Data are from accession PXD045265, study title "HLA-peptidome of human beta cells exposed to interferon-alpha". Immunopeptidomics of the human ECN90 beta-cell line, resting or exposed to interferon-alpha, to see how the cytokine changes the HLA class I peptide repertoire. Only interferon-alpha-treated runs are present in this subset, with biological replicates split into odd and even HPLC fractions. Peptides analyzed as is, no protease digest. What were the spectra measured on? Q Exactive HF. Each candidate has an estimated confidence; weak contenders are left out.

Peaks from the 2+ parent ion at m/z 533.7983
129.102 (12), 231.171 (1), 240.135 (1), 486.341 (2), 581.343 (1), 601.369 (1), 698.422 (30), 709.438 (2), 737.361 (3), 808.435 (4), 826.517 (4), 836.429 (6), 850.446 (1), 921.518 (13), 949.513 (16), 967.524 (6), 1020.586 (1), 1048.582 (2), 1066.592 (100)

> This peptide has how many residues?
9 residues in total.

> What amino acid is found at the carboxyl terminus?
Valine, symbol V.

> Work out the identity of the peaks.
* 231.171 = y2
* 486.341 = y4
* 601.369 = y5
* 698.422 = y6
* 826.517 = y7
* 737.361 = b6
* 836.429 = b7
* 949.513 = b8
* 808.435 = a7
* 921.518 = a8
* 1066.592 = p
* 581.343 = int PDRVL

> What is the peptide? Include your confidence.
[Gln->pyro-Glu]-QEKPDRVLV (99%)

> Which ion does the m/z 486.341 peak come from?
At m/z 486.341 the ion is y4, which denotes the last 4 residues (RVLV), charge 1+.